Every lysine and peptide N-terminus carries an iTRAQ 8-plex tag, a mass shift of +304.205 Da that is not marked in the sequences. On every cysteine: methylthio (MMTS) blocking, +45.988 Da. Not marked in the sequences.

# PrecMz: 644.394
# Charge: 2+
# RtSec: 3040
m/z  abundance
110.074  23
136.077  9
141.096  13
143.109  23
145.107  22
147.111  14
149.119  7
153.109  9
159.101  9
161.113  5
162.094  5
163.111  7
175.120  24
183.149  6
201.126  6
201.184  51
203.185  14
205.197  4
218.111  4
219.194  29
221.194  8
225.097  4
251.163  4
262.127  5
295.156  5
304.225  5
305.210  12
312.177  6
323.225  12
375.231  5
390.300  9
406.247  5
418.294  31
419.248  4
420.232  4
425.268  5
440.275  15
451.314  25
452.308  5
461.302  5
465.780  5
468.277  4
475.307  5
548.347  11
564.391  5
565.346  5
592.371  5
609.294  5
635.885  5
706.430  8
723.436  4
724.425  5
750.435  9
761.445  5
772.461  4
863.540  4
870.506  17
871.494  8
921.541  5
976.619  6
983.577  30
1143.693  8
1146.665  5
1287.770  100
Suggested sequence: LFNAIIHR
Confidence: firm, 99%
PTMs: only the fixed ones
Calculated mass: 1286.7766 Da
Explained intensity: 23%
Protein: Plectin (PLEC, Q15149)
Measured neutral mass: 1286.773 Da
Residues whose order the peaks leave open: N3-A4
Ions assigned: imm H (110.074) | y1 (175.120) | y2-NH3 (295.156) | y2 (312.177) | a1 (390.300) | b1 (418.294) | y3 (425.268) | b7-H2O^2 (548.347) | y5-NH3 (592.371) | precursor-NH3^2 (635.885) | y6 (723.436) | b4 (750.435) | b5 (863.540) | y7 (870.506) | b6 (976.619)

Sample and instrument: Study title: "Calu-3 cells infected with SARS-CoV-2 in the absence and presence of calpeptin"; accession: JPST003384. Source species: Homo sapiens. Sample conditions: strain: Calu-3; material: cells. The enzyme used for digestion was trypsin. The data come from TripleTOF 5600.